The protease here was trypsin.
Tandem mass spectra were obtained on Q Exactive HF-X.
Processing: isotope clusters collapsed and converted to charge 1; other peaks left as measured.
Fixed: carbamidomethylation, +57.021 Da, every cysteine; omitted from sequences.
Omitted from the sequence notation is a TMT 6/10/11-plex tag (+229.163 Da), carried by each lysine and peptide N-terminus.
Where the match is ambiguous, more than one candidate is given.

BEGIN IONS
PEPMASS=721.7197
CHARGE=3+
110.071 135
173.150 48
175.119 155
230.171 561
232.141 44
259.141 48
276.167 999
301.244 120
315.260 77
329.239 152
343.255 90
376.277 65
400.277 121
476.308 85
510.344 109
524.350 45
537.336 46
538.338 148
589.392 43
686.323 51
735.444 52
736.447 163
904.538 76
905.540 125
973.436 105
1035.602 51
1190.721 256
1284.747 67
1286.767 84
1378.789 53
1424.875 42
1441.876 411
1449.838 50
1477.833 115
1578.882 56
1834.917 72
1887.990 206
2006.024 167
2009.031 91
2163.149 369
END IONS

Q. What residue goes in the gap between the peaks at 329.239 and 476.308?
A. The spacing of 147.069 matches phenylalanine (F), whose residue mass is 147.068.

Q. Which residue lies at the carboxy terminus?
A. R, arginine.

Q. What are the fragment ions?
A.
m/z 175.119: y1
m/z 276.167: y2
m/z 686.323: y6
m/z 973.436: y9
m/z 1834.917: y14
m/z 329.239: b1
m/z 476.308: b2
m/z 589.392: b3
m/z 1190.721: b6
m/z 1477.833: b9
m/z 1578.882: b10
m/z 1887.990: b13
m/z 259.141: y2-NH3
m/z 301.244: a1
m/z 1449.838: a9
m/z 2163.149: prec
m/z 110.071: immonium H
m/z 230.171: whole tag

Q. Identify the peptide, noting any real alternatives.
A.
* VFLKEDTGETHGDTR | secure

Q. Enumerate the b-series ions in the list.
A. b1, b2, b3, b6, b9, b10 and b13.

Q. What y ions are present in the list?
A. y1, y2, y6, y9 and y14.

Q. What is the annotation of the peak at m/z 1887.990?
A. You are looking at b13 at m/z 1887.990, which corresponds to the first 13 residues (VFLKEDTGETHGD), charge 1+.

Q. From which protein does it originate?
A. Serum response factor-binding protein 1 (SRFBP1, Q8NEF9), residues 313 to 327.